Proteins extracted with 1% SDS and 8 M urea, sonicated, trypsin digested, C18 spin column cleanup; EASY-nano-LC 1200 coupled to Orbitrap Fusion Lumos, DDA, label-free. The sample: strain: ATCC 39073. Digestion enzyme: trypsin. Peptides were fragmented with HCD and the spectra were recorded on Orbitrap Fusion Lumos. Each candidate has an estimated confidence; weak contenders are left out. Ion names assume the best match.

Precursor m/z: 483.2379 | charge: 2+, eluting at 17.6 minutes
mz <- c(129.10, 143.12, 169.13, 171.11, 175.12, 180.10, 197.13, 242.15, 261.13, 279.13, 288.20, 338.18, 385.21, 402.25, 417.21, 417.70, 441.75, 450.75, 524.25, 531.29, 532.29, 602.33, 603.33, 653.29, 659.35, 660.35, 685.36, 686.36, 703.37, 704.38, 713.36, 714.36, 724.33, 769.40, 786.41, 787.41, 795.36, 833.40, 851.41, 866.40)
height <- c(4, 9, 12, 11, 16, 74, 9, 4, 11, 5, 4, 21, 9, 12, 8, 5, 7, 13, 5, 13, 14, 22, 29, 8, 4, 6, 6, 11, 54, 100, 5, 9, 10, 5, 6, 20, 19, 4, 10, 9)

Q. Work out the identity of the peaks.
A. 175.12: y1 +R; 338.18: y2 +Y; 524.25: y4 +AD; 653.29: y5 +E; 724.33: y6 +A; 795.36: y7 +A; 866.40: y8 +A; 171.11: b2 +VA; 242.15: b3 +A; 143.12: a2

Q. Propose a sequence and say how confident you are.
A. VAAAEADYR - secure
Likely co-fragmented peptide: LM(ox)TAENIR, 2+, precursor 482.25. Ions: 261.13: b2; 288.20: y2; 402.25: y3; 531.29: y4; 602.33: y5; 703.37: y6